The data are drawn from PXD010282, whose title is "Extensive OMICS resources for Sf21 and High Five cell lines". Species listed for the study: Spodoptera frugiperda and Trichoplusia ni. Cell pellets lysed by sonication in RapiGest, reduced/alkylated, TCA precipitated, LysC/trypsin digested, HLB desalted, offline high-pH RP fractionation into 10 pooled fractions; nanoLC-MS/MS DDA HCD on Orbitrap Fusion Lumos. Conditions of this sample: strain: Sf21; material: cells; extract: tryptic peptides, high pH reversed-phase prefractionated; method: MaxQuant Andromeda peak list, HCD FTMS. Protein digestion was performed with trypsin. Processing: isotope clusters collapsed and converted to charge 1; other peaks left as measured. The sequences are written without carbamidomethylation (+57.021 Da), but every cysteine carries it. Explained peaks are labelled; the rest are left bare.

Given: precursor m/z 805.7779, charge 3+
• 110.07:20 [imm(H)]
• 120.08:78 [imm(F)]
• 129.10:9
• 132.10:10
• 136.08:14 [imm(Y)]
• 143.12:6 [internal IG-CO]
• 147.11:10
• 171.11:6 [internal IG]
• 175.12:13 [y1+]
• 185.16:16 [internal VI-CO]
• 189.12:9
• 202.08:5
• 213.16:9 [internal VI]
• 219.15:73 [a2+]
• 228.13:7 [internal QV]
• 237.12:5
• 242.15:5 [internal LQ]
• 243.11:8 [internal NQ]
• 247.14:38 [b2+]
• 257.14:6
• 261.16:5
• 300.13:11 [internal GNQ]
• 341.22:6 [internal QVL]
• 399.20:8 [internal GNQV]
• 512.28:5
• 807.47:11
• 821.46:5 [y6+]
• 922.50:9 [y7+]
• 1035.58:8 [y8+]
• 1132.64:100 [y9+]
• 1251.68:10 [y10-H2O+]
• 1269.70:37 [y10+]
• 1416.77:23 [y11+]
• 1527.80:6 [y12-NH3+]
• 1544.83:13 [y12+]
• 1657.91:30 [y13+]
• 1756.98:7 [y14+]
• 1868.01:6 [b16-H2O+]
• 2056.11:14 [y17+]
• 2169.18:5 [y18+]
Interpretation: FVIGNQVLQFHPLTYQEILR
ID confidence: 0.55
Alternatives: FVIGNQVLQFHPITYQEILR (confidence 0.40)
Observed mass: 2414.312 Da